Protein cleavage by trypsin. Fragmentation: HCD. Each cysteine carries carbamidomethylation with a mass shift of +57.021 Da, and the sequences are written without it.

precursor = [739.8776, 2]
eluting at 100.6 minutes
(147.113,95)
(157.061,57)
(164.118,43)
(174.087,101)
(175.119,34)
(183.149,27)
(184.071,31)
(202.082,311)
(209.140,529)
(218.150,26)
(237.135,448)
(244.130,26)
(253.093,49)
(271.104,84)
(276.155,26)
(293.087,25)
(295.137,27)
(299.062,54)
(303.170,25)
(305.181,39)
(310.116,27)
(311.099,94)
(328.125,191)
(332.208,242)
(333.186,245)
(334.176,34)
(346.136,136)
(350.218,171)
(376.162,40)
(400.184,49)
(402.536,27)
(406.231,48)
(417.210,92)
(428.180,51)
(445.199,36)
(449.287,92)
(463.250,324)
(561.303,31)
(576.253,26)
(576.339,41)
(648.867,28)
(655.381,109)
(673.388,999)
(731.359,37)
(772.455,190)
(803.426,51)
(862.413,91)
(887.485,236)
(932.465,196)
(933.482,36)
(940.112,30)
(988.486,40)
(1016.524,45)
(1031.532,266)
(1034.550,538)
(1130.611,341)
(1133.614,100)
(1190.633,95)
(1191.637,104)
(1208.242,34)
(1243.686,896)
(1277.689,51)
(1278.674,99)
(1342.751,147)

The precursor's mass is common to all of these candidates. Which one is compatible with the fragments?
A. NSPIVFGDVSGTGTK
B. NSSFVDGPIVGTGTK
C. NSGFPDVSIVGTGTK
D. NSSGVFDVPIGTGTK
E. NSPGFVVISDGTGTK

Which one? D, NSSGVFDVPIGTGTK. Matched fragment ions of the b and y series: 7 for A, 9 for B, 7 for C, 16 for D and 7 for E.

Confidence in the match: 99%
Matched peaks:
m/z 147.11: y1+
m/z 305.18: y3+
m/z 406.23: y4+
m/z 463.25: y5+
m/z 576.34: y6+
m/z 673.39: y7+
m/z 772.46: y8+
m/z 887.49: y9+
m/z 1034.55: y10+
m/z 1133.61: y11+
m/z 1190.63: y12+
m/z 1277.69: y13+
m/z 202.08: b2+
m/z 346.14: b4+
m/z 445.20: b5+
m/z 1016.52: b10+
m/z 655.38: y7-H2O+
m/z 184.07: b2-H2O+
m/z 271.10: b3-H2O+
m/z 328.13: b4-H2O+
m/z 428.18: b5-NH3+
m/z 174.09: a2+
m/z 417.21: a5+
m/z 731.36: parent-NH3++
m/z 244.13: internal-SGV
m/z 1191.64: y12+ isotope
Looks chimeric with: HVIVVEEIIDTGR, charge 2, m/z 740.41; its peaks: y1+ 175.12, b2+ 237.14, y3+ 333.19, b3+ 350.22, b4+ 449.29, y5+ 561.30, y7+ 803.43, y8+ 932.47, y9+ 1031.53, y10+ 1130.61, y11+ 1243.69, y12+ 1342.75